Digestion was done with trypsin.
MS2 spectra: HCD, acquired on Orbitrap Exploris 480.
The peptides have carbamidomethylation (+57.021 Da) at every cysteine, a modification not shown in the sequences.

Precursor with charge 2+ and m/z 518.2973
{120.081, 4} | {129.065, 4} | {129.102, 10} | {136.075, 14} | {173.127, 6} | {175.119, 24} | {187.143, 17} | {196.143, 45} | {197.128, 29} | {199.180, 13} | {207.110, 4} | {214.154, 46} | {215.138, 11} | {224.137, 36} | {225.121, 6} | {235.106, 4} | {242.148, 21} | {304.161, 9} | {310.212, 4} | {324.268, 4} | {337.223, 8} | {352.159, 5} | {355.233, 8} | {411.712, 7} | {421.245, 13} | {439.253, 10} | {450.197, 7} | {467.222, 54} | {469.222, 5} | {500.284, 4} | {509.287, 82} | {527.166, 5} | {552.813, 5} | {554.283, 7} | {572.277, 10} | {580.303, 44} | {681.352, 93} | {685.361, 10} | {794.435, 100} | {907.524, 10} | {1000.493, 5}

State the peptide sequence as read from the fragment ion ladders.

At charge 2+, a precursor m/z of 518.2973 gives a neutral mass of 1034.580 Da.

Series: y; read from: C-terminus; start: water plus a proton (19.018):
y1 175.119: +156.101 = R
y2 304.161: +129.042 = E
y3 467.222: +163.061 = Y
y4 580.303: +113.081 = L/I
y5 681.352: +101.049 = T
y6 794.435: +113.083 = L/I
y7 907.524: +113.089 = L/I
From the last y ion to the intact peptide (MH+): 128.06 = Q

With a proton (1.007) as the starting point, the b ladder from the N-terminus reads:
b2 242.148: +241.141 = a gap that may be L/I + Q (this step gives no order)
b3 355.233: +113.085 = L/I

Calculated mass 1034.576 Da; matched peptide QLLTIYER. Note that the steps do not separate L from I.

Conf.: 99%
Labelled peaks:
m/z 794.435: y6
m/z 681.352: y5
m/z 509.287: parent-H2O²⁺
m/z 467.222: y3
m/z 214.154: a2
m/z 580.303: y4
m/z 224.137: b2-H2O
m/z 197.128: LT-H2O internal
m/z 175.119: y1
m/z 242.148: b2
m/z 187.143: LT-CO internal
m/z 136.075: immonium Y
m/z 215.138: LT internal
m/z 907.524: y7
m/z 439.253: b4-NH3
m/z 304.161: y2
m/z 355.233: b3
m/z 337.223: b3-H2O
m/z 450.197: y3-NH3
m/z 225.121: b2-NH3